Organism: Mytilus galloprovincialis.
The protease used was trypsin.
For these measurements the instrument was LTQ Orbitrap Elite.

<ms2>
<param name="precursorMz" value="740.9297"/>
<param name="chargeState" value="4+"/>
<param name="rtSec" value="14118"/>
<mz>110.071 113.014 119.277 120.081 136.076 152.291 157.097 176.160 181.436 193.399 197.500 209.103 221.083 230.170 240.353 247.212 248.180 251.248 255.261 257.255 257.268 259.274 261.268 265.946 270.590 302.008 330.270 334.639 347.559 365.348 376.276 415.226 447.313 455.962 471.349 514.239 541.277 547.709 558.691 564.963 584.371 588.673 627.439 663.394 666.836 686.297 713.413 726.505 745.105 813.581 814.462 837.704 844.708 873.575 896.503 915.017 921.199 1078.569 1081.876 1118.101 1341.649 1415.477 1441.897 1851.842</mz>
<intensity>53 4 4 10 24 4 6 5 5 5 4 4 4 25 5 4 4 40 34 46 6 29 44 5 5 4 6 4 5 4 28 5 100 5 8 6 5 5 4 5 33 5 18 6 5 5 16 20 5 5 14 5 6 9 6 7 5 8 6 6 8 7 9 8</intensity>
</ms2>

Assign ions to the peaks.
imm(H) at 110.071; imm(F) at 120.081; imm(Y) at 136.076; b2+ at 157.097; internal HA at 209.103; whole tag at 230.170; y1+ at 376.276; y2+ at 447.313; internal LK(tmt) at 471.349; y3+ at 584.371; b4+ at 627.439; y4+ at 713.413; b5+ at 726.505; y5+ at 814.462; b6+ at 873.575; y7+ at 1078.569; y17++ at 1118.101; b11+ at 1441.897

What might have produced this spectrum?
GVLK(tmt)VFLENVIRDAVTYTEHAK(tmt)
Probability: 99%

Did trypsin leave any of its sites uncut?
Missed cleavages: 2; C-terminal to K4 and R12.

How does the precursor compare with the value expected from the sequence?
Computed m/z 740.9298, giving -0.1 ppm error.

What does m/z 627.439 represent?
m/z 627.439 corresponds to b4+, i.e. the first 4 residues (GVLK), charge 1+.

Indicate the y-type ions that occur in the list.
y1, y2, y3, y4, y5, y7 and y17.